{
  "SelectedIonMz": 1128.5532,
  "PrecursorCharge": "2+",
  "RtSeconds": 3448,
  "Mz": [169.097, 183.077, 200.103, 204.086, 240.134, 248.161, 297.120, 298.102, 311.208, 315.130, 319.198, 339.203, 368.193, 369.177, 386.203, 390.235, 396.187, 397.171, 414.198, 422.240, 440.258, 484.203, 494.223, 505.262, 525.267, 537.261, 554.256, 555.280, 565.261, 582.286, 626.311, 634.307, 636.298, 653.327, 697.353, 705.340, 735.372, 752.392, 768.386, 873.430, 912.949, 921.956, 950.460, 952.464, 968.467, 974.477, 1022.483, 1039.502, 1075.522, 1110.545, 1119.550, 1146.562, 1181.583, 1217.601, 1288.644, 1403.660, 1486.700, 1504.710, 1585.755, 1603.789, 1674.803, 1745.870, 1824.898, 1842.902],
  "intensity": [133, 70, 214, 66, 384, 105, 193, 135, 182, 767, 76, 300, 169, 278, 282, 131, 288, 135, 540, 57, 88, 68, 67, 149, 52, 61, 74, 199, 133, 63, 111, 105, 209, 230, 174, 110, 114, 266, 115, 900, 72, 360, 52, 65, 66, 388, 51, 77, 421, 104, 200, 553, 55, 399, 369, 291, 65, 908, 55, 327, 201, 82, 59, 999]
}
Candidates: {"QADVPAAVTDAAATTPAAEDAATK": 0.99}
PTMs: none
Calculated mass: 2255.0917 Da
Mass error: +0.0 ppm
Taxon: Mus musculus
Stretches of unproven order: Q1-A2, P16-A17, T23-K24
What each peak is:
169.097,internal-PA
183.077,b_2-NH3
200.103,b_2
240.134,internal-PAA
248.161,y_2
297.120,b_3-H2O
298.102,b_3-NH3
315.130,b_3
319.198,y_3
339.203,internal-VPAA
369.177,internal-PAAE
386.203,a_4
390.235,y_4
396.187,b_4-H2O
397.171,b_4-NH3
414.198,b_4
484.203,internal-PAAED
494.223,b_5-NH3
505.262,y_5
555.280,internal-PAAVTD
565.261,b_6-NH3
582.286,b_6
634.307,y_6
636.298,b_7-NH3
653.327,b_7
705.340,y_7
735.372,b_8-NH3
752.392,b_8
873.430,y_9
912.949,y_20-H2O++
921.956,y_20++
950.460,b_10-H2O
968.467,b_10
974.477,y_10
1022.483,b_11-NH3
1039.502,b_11
1075.522,y_11
1110.545,b_12
1119.550,prec-H2O++
1146.562,y_12
1181.583,b_13
1217.601,y_13
1288.644,y_14
1403.660,y_15
1486.700,y_16-H2O
1504.710,y_16
1585.755,y_17-H2O
1603.789,y_17
1674.803,y_18
1745.870,y_19
1824.898,y_20-H2O
1842.902,y_20

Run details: Organism: Mus musculus. Sample details: material: brain tryptic digest; dose: 100 ng peptide injected. The digestion used trypsin. Spectra were acquired by HCD fragmentation; the instrument was Q Exactive.